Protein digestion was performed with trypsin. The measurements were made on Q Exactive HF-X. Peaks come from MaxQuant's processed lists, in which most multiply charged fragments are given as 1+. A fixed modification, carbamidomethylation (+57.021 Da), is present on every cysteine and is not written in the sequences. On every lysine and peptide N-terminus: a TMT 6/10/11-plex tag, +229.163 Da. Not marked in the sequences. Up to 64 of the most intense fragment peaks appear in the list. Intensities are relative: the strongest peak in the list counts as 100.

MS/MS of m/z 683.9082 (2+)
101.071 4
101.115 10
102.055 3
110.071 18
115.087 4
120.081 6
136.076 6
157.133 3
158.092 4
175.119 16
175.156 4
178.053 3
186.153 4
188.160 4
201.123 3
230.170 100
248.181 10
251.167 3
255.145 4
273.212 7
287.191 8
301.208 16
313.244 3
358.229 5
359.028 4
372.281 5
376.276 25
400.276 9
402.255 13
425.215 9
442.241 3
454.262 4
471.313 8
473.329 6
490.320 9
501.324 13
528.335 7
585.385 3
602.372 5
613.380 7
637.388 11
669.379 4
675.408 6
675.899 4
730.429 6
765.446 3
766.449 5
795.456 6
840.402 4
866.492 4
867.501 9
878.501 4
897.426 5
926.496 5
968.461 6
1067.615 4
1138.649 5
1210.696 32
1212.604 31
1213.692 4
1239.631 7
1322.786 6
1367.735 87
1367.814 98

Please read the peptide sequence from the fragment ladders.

The precursor at m/z 683.9082 with charge 2+ has a neutral mass of 1365.802 Da.

For the y series, read from the C-terminus and start from water plus a proton (19.018):
y1 376.276: +357.258 = K(+229.16)
y2 490.320: +114.044 = N
y3 637.388: +147.068 = F
y4 765.446: +128.058 = Q
y5 866.492: +101.046 = T
From the end of the y ladder to the whole peptide (MH+): 500.32 = an unassigned stretch

The b-ion series, read from the N-terminus, with a start of 1.007 (one proton):
b1 301.208: +300.201 = A with the terminal +229.16
b2 402.255: +101.047 = T
b3 501.324: +99.069 = V
b4 602.372: +101.048 = T
b5 730.429: +128.057 = Q
The last b ion falls 618.37 short of MH+ minus water, which corresponds to an unassigned stretch

Matched to ATVTQFNK, 1365.802 Da calc.

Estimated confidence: secure
Fragment annotation: 101.071 -> Imm-Q; 120.081 -> Imm-F; 230.170 -> cleaved tag; 273.212 -> a1; 301.208 -> b1; 376.276 -> y1; 402.255 -> b2; 473.329 -> a3; 490.320 -> y2; 501.324 -> b3; 602.372 -> b4; 637.388 -> y3; 730.429 -> b5; 765.446 -> y4; 866.492 -> y5